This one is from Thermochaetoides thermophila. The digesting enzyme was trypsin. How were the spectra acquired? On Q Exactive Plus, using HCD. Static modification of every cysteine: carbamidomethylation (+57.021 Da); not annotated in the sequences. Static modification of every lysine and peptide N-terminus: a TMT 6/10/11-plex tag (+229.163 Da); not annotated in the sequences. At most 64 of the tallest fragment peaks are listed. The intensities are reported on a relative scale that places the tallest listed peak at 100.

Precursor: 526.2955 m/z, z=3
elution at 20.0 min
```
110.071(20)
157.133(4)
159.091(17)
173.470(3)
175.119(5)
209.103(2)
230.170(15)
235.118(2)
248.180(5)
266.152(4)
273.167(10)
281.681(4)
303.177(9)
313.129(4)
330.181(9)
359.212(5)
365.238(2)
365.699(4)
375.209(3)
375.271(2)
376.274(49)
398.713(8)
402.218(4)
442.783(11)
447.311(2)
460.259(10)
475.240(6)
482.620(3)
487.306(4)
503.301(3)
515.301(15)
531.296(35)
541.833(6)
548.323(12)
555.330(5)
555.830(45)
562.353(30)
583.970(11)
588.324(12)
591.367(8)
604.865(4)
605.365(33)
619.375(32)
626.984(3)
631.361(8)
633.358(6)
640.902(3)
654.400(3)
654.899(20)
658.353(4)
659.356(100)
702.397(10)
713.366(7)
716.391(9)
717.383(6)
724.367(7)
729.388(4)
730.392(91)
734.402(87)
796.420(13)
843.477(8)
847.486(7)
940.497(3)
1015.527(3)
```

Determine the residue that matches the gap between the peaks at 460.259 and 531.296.
The difference is 71.037, which corresponds to alanine (A), residue mass 71.037.

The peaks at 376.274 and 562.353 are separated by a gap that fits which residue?
The residue matching the gap of 186.079 is tryptophan (W), residue mass 186.079.

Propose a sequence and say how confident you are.
ETAQAIN[Deamidated]GWK, 99%

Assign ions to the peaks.
159.091 immonium W, 230.170 cleaved tag, 273.167 y2-NH3^2, 281.681 y2^2, 359.212 b1, 376.274 y1, 460.259 b2, 503.301 a3, 531.296 b3, 562.353 y2, 619.375 y3, 631.361 a4, 659.356 b4, 702.397 a5, 713.366 b5-NH3, 716.391 y4-H2O, 717.383 y4-NH3, 730.392 b5, 734.402 y4, 843.477 b6, 847.486 y5, 940.497 b7-H2O, 1015.527 b8

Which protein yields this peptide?
Large ribosomal subunit protein uL22 (CTHT_0067970, G0SGY1, Chaetomium thermophilum), residues 31 to 40.